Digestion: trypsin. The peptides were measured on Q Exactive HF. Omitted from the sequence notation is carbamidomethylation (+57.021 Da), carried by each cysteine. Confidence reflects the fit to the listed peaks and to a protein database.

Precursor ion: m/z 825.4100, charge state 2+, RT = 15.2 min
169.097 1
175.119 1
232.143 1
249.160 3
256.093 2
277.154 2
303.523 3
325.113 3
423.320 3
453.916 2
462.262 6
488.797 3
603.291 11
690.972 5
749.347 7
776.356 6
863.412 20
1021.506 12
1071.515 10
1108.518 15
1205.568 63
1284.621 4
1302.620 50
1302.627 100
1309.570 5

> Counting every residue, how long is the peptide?
17 amino acid residues.

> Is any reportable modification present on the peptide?
None to report.

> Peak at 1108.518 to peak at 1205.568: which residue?
The gap comes to 97.050. The residue that fits is proline (P), residue mass 97.053.

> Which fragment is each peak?
ion	m/z
y_1	175.12
y_4	462.26
y_9	863.41
y_12	1108.52
y_13	1205.57
y_13^2	603.29
y_14	1302.63
b_2	277.15
y_14-H2O	1284.62
a_2	249.16
internal AP	169.10

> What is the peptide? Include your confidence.
LYAPPSSAGTAGDTSVR
Probability: 99%